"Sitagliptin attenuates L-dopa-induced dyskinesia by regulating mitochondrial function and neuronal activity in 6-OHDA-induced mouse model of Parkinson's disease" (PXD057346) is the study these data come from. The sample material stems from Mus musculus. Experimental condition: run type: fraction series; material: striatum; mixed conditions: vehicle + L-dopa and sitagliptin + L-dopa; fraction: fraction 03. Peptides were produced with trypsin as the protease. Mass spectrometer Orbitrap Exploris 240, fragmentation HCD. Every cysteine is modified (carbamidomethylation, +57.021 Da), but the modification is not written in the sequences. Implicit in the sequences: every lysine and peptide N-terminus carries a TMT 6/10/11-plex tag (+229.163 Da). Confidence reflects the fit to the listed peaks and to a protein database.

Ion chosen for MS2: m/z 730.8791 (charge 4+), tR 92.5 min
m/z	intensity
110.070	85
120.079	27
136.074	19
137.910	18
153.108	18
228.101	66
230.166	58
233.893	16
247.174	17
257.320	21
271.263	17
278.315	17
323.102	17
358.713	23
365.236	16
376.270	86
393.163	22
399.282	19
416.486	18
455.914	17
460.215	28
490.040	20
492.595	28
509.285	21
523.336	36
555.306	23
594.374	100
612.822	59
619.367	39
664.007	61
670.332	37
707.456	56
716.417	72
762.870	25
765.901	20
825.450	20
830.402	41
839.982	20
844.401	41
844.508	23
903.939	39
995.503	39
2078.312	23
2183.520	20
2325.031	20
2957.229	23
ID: YETEKN[+0.9840]N[+0.9840]GAGYFLEHLAFK (99%)
Elemental formula: C127[13C]12H205N26[15N]3O39 | Precursor error: -13.3 ppm | Explained intensity: 45% | Protein: Cytochrome b-c1 complex subunit 1, mitochondrial (Uqcrc1, Q9CZ13) | Location: 81-99 | Protein's organism: Mus musculus | Observed mass: 2919.487 Da | Residues whose order the peaks leave open: Y1-K5, G8-G10, F12-E14
Explained peaks: imm(H) = 110.070, imm(F) = 120.079, imm(Y) = 136.074, whole tag = 230.166, a1 = 365.236, y1 = 376.270, y2 = 523.336, b5(2+) = 555.306, y3 = 594.374, b6(2+) = 612.822, b7(2+) = 670.332, y4 = 707.456, b10(2+) = 762.870, b11(2+) = 844.401, y5 = 844.508